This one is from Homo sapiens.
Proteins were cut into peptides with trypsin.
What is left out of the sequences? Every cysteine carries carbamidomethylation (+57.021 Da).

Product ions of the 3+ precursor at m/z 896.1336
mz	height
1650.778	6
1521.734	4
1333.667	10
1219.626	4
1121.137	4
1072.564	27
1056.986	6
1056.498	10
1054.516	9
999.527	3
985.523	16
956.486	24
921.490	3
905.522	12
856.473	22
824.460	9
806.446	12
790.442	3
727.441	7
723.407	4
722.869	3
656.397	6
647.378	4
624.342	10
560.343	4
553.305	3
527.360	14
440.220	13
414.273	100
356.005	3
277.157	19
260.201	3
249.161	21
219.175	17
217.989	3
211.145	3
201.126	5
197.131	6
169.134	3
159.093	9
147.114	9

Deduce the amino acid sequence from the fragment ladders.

The neutral mass is 2685.379 Da for the 3+ precursor at m/z 896.1336.

y ions in order from the C-terminus, measured from water plus a proton (19.018):
y1 147.114: +128.096 = K
y2 260.201: +113.087 = L/I
y4 414.273: +154.072 = a gap, perhaps G + P
y5 527.360: +113.087 = L/I
y6 656.397: +129.037 = E
y7 727.441: +71.044 = A
y8 856.473: +129.032 = E
y9 985.523: +129.050 = E
y10 1072.564: +87.041 = S
y11 1219.626: +147.062 = F
y? 1333.667: +114.041 = perhaps N, or G + G
y? 1521.734: +188.067 = a gap, perhaps G + M, or S + T
y? 1650.778: +129.044 = E
Interval from the last y ion to the full peptide (MH+): 1035.61 = a gap, left open

b-ion ladder, read starting at the N-terminus, from a single proton (1.007):
b2 277.157: +276.150 = a gap, perhaps L/I + Y
b3 440.220: +163.063 = Y
b4 553.305: +113.085 = L/I
b5 624.342: +71.037 = A
b6 723.407: +99.065 = V
b7 824.460: +101.053 = T

The complement of y 1650.778 lies 212.16 from b 824.460: a gap, perhaps L/I + V

Partial sequence: <gap 276.150>YLAVT<gap 212.16>E<gap 188.067><gap 114.041>FSEEAEL<gap 154.072>LK. Read L as L or I.

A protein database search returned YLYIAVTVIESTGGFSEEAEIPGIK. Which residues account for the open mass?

The gap of 276.150 is YL, calculated 276.147.
The gap of 212.16 is VI, calculated 212.152.
The gap of 188.067 is ST, calculated 188.080.
The gap of 114.041 is GG, calculated 114.043.
The gap of 154.072 is PG, calculated 154.074.
Peptide mass: 2685.379 Da (calculated).

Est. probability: 99%
Annotation: y4 at 414.273 | y10 at 1072.564 | y8 at 856.473 | a2 at 249.161 | b2 at 277.157 | y9 at 985.523 | y5 at 527.360 | b3 at 440.220 | b7-H2O at 806.446 | b8-H2O at 905.522 | y13 at 1333.667 | b5 at 624.342 | b7 at 824.460 | y1 at 147.114 | y7 at 727.441 | y6 at 656.397 | y16 at 1650.778 | internal VT at 201.126 | y11 at 1219.626 | b6 at 723.407 | y15 at 1521.734 | b4 at 553.305 | y2 at 260.201 | internal IP at 211.145